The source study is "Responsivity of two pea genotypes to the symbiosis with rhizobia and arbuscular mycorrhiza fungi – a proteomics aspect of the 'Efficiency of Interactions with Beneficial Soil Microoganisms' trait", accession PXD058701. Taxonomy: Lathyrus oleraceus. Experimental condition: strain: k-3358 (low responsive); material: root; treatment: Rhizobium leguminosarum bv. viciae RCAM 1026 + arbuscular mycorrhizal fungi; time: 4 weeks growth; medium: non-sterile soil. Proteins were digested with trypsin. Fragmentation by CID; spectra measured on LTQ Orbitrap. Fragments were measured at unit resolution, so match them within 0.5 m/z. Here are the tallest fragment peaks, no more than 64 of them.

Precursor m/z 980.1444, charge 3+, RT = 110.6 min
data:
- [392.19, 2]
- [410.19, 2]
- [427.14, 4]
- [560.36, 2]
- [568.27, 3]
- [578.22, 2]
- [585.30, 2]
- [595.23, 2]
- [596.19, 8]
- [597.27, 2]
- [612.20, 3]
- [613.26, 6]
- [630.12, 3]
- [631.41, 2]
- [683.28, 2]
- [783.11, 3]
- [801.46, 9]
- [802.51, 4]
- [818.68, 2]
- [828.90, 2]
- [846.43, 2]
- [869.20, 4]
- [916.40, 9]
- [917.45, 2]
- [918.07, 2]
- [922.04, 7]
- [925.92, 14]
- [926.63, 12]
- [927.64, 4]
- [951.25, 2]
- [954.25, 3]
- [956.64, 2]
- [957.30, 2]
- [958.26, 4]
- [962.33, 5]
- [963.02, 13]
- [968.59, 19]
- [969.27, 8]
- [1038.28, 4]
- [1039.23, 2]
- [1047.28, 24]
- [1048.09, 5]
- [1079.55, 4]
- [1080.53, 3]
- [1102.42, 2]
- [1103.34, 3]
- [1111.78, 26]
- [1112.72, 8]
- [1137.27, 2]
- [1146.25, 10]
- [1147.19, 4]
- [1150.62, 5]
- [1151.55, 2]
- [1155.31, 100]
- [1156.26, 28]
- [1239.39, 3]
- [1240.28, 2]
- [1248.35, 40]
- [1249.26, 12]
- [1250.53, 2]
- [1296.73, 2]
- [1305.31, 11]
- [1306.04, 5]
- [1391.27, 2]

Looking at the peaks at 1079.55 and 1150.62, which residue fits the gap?
The two peaks differ by 71.07; this matches alanine (A), residue mass 71.04.

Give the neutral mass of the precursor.
(m/z − 1.00728) × 3 = 2937.411 Da.

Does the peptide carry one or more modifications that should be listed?
No reportable modification.

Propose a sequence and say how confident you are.
1) ASGNNWSEELNTAWEVAYDGLATAIKK: 0.99

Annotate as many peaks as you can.
y21++ at 1155.31, y22++ at 1248.35, y20++ at 1111.78, y19++ at 1047.28, y17++ at 925.92, y23++ at 1305.31, y9 at 916.40, y8 at 801.46, y11 at 1150.62, y8 iso1 at 802.51, y10 at 1079.55, b5-NH3 at 427.14, b9-NH3 at 958.26, b6-H2O at 612.20, y14++ at 783.11, y10 iso1 at 1080.53, b6 at 630.12, b9-H2O at 957.30, y9 iso1 at 917.45, y11 iso1 at 1151.55

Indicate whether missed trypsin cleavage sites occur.
1 altogether: after K26.

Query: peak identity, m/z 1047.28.
You are looking at y19++ at m/z 1047.28, which corresponds to the last 19 residues (ELNTAWEVAYDGLATAIKK), charge 2+.

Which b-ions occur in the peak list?
b6.